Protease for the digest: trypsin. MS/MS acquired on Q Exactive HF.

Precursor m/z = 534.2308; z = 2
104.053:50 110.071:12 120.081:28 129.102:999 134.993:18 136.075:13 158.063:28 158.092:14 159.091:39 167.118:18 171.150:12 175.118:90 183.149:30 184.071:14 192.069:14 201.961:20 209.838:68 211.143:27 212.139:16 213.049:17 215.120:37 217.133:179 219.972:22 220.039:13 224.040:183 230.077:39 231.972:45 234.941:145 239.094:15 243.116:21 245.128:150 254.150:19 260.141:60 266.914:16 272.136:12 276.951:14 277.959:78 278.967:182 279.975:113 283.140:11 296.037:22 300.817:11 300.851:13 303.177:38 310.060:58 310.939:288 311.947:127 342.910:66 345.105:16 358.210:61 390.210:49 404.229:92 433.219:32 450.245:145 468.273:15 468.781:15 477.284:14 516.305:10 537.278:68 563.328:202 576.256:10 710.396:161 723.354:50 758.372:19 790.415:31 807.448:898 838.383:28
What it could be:
1. NDDWFTNR (90%)
Modifications: none; Molecular formula: C46H62N14O16; Calculated mass: 1066.4468 Da; Mass error: +0.2 ppm; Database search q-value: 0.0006
Matched peaks: 120.081 Imm-F; 158.092 y1-17; 159.091 Imm-W; 175.118 y1; 213.049 b2-17; 230.077 b2; 272.136 y2-17; 345.105 b3; 390.210 y3; 537.278 y4; 723.354 y5; 838.383 y6
Further peaks fit a co-eluting peptide: MKPFIFGAR, charge 2, m/z 533.80; its peaks: 260.141 b2; 303.177 y3; 450.245 y4; 563.328 y5; 710.396 y6; 807.448 y7